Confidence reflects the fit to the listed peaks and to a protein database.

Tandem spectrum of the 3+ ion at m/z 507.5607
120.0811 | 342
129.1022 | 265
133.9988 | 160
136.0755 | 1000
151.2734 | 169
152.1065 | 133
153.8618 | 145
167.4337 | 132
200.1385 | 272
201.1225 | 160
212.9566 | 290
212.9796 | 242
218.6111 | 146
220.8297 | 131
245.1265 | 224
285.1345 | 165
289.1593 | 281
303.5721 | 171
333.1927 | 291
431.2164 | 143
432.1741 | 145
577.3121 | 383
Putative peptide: FHM[+15.9949]YEGYPFWK
ID confidence: probable
Also possible: none close
Elemental formula: C76H93N15O17S
Theoretical neutral mass: 1519.6595 Da
Mass error: +0.5 ppm
Bonds covered: 4 of 10
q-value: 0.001
Order not fixed by the main ion series: F1-H2, Y4-Y7, P8-F9, W10-K11
Peak identities: imm. F 120.0811, y1-H2O 129.1022, imm. Y 136.0755, int. PF 245.1265, b2 285.1345, y4^2 289.1593, y2 333.1927, b3 432.1741, y4 577.3121

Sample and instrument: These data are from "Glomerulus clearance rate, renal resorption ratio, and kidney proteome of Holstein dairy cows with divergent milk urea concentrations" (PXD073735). The sample was prepared from Bos taurus. Proteins were cut into peptides with trypsin. Spectrometer: Q Exactive HF.